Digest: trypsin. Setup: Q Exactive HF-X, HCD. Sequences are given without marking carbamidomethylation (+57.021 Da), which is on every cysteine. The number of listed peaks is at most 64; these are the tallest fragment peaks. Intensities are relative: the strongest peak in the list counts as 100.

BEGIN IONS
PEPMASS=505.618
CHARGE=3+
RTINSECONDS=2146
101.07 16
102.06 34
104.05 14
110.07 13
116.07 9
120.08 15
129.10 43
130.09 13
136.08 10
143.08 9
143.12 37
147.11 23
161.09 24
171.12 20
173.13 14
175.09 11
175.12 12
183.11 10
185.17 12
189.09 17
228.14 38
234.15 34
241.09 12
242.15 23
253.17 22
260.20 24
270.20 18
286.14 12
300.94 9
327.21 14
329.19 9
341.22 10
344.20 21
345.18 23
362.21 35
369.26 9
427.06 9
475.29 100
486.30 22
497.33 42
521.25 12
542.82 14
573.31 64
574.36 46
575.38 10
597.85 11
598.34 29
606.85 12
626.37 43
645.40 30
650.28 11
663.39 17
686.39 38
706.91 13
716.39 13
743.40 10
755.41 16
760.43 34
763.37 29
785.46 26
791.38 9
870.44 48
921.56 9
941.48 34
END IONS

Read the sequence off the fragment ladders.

Precursor at m/z 505.618 and 3+, hence neutral mass 1513.832 Da.

y series, C-terminal residue first, counted from water plus a proton (19.018):
y1 147.11: +128.09 = K
y2 234.15: +87.04 = S
y3 362.21: +128.06 = Q
y4 475.29: +113.08 = L/I
y5 574.36: +99.07 = V
y6 645.40: +71.04 = A
y7 760.43: +115.03 = D
From the final y ion to the full peptide (MH+): 754.41 = a gap of unknown composition

Starting from a proton (1.007), the b series reads from the N-terminus:
b2 270.20: +269.19 = a mass that would fit L/I + R
b3 369.26: +99.06 = V
b4 497.33: +128.07 = Q
b5 626.37: +129.04 = E
b6 755.41: +129.04 = E
b7 870.44: +115.03 = D
b8 941.48: +71.04 = A

Combined: [269.19]VQEEDAVLQSK. These steps give only the mass of each gap. L is written for L/I.

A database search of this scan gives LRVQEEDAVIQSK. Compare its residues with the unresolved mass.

269.19 Da is LR, whose residues add up to 269.185.
Peptide mass: 1513.810 Da (calculated).

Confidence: high
Matched peaks: 475.29 -> y4; 870.44 -> b7; 574.36 -> y5; 129.10 -> y1-H2O; 626.37 -> b5; 497.33 -> b4; 228.14 -> internal-VQ; 143.12 -> internal-AV-CO; 362.21 -> y3; 234.15 -> y2; 941.48 -> b8; 102.06 -> immonium E; 760.43 -> y7; 645.40 -> y6; 345.18 -> y3-NH3; 242.15 -> internal-IQ; 147.11 -> y1; 253.17 -> b2-NH3; 344.20 -> y3-H2O; 171.12 -> internal-AV; 270.20 -> b2; 755.41 -> b6; 101.07 -> immonium Q; 130.09 -> y1-NH3; 286.14 -> internal-DAV; 341.22 -> internal-VIQ; 743.40 -> y7-NH3; 369.26 -> b3; 329.19 -> internal-IQS